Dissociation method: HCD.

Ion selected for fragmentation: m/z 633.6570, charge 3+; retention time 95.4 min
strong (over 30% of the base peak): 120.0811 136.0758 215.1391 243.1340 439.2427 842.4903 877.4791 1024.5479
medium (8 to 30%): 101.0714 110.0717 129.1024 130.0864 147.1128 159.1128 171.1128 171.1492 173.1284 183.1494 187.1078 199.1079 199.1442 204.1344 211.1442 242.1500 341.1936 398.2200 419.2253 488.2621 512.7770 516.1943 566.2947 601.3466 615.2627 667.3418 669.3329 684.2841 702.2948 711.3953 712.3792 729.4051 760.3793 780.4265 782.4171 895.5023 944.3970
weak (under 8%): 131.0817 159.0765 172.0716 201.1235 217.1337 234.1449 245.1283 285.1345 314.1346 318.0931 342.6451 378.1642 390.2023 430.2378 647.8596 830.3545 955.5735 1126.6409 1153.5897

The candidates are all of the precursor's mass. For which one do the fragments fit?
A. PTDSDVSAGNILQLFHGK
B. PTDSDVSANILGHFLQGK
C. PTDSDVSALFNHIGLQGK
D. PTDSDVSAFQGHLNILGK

Candidate A: PTDSDVSAGNILQLFHGK. Matched b and y ions by option: 16 for A, 9 for B, 8 for C and 9 for D.

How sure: firm
Peak identities: 147.1128 -> y1 +K | 204.1344 -> y2 +G | 341.1936 -> y3 +H | 488.2621 -> y4 +F | 601.3466 -> y5 +L | 729.4051 -> y6 +Q | 842.4903 -> y7 +L | 955.5735 -> y8 +I | 1126.6409 -> y10 +GN | 199.1079 -> b2 +PT | 314.1346 -> b3 +D | 516.1943 -> b5 +SD | 615.2627 -> b6 +V | 702.2948 -> b7 +S | 830.3545 -> b9 +AG | 944.3970 -> b10 +N | 129.1024 -> y1-H2O | 130.0864 -> y1-NH3 | 187.1078 -> y2-NH3 | 712.3792 -> y6-NH3 | 684.2841 -> b7-H2O | 171.1128 -> a2 | 318.0931 -> DSD internal | 398.2200 -> LFH internal | 101.0714 -> imm Q | 110.0717 -> imm H | 120.0811 -> imm F